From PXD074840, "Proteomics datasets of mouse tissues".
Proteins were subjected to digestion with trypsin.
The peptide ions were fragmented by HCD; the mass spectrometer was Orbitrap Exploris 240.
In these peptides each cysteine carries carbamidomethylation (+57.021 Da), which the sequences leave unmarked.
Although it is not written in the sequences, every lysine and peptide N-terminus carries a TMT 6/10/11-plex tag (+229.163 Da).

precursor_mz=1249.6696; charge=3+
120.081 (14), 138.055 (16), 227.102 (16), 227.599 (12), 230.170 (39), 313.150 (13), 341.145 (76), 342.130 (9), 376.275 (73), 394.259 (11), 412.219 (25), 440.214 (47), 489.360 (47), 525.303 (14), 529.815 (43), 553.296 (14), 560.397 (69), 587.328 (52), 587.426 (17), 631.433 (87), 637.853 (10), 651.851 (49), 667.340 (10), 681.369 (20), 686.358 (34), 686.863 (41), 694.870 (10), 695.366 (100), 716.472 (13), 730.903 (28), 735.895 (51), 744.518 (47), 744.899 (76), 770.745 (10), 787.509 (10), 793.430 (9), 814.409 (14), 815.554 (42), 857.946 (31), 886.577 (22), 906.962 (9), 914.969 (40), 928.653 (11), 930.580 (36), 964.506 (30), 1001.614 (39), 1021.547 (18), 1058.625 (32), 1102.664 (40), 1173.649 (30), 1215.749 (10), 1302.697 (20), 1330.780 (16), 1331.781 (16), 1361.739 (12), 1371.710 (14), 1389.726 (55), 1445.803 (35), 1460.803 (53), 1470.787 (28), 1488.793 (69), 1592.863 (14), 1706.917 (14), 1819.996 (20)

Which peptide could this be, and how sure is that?
KEAVGDDESVPENVLNFDDLTADALAALK, very strong

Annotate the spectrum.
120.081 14 F immonium
138.055 16 unknown
227.102 16 PE internal
227.599 12 unknown
230.170 39 tag ion
313.150 13 unknown
341.145 76 PEN internal
342.130 9 unknown
376.275 73 y1+
394.259 11 b3++
412.219 25 unknown
440.214 47 VPEN internal
489.360 47 y2+
525.303 14 unknown
529.815 43 b6++
553.296 14 PENVL internal
560.397 69 y3+
587.328 52 b7++
587.426 17 b1+
631.433 87 y4+
637.853 10 unknown
651.851 49 b8++
667.340 10 PENVLN internal
681.369 20 unknown
686.358 34 b9-H2O++
686.863 41 b9-H2O++ isotope
694.870 10 unknown
695.366 100 b9++
716.472 13 b2+
730.903 28 unknown
735.895 51 b10-H2O++
744.518 47 y5+
744.899 76 b10++
770.745 10 unknown
787.509 10 b3+
793.430 9 b11++
814.409 14 unknown
815.554 42 y6+
857.946 31 b12++
886.577 22 b4+
906.962 9 unknown
914.969 40 b13++
928.653 11 unknown
930.580 36 y7+
964.506 30 b14++
1001.614 39 y8+
1021.547 18 unknown
1058.625 32 b6+
1102.664 40 y9+
1173.649 30 b7+
1215.749 10 y10+
1302.697 20 b8+
1330.780 16 y11+
1331.781 16 y11+ isotope
1361.739 12 unknown
1371.710 14 b9-H2O+
1389.726 55 b9+
1445.803 35 y12+
1460.803 53 a10+
1470.787 28 b10-H2O+
1488.793 69 b10+
1592.863 14 y13+
1706.917 14 y14+
1819.996 20 y15+